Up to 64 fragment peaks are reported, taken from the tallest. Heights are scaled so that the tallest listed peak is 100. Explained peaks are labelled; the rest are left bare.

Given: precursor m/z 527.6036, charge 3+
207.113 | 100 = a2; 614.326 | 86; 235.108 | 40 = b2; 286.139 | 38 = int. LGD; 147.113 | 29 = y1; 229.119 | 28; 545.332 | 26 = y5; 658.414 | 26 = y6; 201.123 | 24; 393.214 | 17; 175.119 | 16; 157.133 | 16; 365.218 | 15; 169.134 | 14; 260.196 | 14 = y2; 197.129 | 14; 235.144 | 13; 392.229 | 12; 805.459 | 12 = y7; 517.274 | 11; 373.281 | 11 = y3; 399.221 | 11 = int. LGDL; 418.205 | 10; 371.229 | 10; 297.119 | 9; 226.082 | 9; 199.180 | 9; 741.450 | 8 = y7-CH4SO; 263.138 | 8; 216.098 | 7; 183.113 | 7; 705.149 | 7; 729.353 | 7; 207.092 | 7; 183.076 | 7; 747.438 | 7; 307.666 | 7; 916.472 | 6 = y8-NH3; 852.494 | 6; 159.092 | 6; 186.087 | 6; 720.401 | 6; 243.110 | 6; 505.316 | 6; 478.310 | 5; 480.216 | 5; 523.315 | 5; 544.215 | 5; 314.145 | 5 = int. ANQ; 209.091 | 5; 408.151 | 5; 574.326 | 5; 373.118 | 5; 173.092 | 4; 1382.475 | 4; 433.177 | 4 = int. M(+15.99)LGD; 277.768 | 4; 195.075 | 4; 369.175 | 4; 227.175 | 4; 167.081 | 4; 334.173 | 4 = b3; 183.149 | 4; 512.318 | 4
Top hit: AYVEANQM(+15.99)LGDLIK
Conf.: 0.99
Competing matches: n/a
Formula: C69H113N17O23S | Monoisotopic mass: 1579.7916 Da | Error: -1.7 ppm | Matched intensity: 41% | Cleavages seen: 8 of 13 | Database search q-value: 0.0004 | Protein match: Pyruvate carboxylase, mitochondrial (PC, P11498) | Residues whose order the peaks leave open: A1-Y2, E4-Q7, G10-D11

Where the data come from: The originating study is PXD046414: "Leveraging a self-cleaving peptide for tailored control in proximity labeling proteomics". Biological source: Homo sapiens. Recorded for this sample: material: cells; extract: streptavidin pull-down of biotinylated proteins. Proteins were subjected to digestion with trypsin. The instrument was Q Exactive HF. The peak lists were processed by MaxQuant, which moves fragments of known charge to their 1+ m/z.